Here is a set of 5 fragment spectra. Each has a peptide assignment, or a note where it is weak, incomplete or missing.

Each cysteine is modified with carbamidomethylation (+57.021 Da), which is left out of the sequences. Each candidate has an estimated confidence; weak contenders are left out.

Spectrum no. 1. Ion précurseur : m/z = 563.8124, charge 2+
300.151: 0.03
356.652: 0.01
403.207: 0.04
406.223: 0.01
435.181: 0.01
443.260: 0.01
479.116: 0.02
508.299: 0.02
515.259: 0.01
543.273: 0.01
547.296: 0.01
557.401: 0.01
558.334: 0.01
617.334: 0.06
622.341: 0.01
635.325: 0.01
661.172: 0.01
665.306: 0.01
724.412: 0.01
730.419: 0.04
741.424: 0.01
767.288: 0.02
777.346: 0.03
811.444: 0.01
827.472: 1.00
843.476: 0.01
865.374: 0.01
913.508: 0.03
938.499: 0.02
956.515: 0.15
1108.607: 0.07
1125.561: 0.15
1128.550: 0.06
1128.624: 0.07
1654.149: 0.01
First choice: GLEPLK(hib)NNR (0.90)
Intensity explained: 67%
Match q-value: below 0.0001
Neutral mass: 1125.610 Da
Fragment ions: 300.151 (b3) | 403.207 (y3) | 617.334 (y4) | 724.412 (b6) | 730.419 (y5) | 827.472 (y6) | 938.499 (y7-18) | 956.515 (y7)

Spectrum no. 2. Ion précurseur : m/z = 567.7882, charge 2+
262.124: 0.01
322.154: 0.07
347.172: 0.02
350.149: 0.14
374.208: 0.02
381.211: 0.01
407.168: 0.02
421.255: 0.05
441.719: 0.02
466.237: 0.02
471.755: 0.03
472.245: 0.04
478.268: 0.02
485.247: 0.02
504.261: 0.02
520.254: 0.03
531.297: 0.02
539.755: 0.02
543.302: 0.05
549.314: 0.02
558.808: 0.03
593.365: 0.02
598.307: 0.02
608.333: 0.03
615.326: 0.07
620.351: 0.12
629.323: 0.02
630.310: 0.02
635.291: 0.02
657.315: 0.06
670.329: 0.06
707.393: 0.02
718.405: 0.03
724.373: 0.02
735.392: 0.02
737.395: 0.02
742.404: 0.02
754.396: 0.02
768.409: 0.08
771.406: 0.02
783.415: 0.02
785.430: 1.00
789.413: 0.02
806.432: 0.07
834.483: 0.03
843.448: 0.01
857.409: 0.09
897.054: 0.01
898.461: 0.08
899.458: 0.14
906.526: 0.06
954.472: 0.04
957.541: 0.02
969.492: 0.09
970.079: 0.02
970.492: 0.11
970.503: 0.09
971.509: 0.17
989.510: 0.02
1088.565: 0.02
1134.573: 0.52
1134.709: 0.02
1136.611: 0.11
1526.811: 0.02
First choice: YWGIHLQAF (0.99)
Intensity explained: 62%
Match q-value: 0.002
Neutral mass: 1133.562 Da
Fragment ions: 322.154 (a2) | 347.172 (y3-18) | 350.149 (b2) | 407.168 (b3) | 421.255 (internal GIHL) | 478.268 (y4) | 485.247 (b8^2) | 520.254 (b4) | 615.326 (y5) | 629.323 (a5) | 657.315 (b5) | 768.409 (y7-17) | 785.430 (y7) | 898.461 (b7) | 954.472 (y8-17) | 969.492 (b8) | 970.503 (b8+i) | 971.509 (y8) | 1134.573 (p)

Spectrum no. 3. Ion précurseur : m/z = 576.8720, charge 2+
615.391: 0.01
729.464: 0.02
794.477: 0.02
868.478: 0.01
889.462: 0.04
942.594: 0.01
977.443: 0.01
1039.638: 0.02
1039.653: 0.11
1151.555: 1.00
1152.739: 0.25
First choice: IPK(hib)IQQLVK (0.40); none of these (0.60)
Neutral mass: 1151.729 Da
Fragment ions: 615.391 (y5) | 794.477 (b6) | 942.594 (y7) | 1039.653 (y8) | 1152.739 (p)

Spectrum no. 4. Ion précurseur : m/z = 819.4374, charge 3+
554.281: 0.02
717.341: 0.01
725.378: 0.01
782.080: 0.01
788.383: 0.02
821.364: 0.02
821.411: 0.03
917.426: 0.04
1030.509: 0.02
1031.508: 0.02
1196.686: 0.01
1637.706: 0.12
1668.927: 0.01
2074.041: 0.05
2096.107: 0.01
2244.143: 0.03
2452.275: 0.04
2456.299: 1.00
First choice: LVAVSK(hib)TKPADMVIEAYGHGQR (0.25); LVAVSKTK(hib)PADMVIEAYGHGQR (0.15); none of these (0.60)
Localization is not certain.
Neutral mass: 2455.290 Da
Fragment ions (first sequence): 554.281 (y5) | 717.341 (y6) | 788.383 (y7) | 917.426 (y8) | 1030.509 (y9) | 1031.508 (y9+i) | 1196.686 (b11) | 1668.927 (b15) | 2074.041 (y18) | 2244.143 (y20) | 2456.299 (p)

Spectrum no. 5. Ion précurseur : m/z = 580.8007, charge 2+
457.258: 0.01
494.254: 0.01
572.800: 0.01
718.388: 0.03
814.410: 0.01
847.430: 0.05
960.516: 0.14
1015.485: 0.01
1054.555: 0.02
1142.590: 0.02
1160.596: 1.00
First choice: AELEK(hib)HGYK (0.30); AELEKHGYK(hib) (0.05); none of these (0.65)
Localization is not certain.
Neutral mass: 1159.587 Da
Fragment ions (first sequence): 718.388 (y5) | 847.430 (y6) | 960.516 (y7) | 1160.596 (p)

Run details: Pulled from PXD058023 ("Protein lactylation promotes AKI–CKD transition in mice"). The sample material stems from Mus musculus. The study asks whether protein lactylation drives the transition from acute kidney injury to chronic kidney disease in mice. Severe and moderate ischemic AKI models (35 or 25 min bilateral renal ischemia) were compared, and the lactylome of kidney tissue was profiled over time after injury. Digest: trypsin. Data acquired on timsTOF Pro. The peak lists were processed by MaxQuant, which moves fragments of known charge to their 1+ m/z.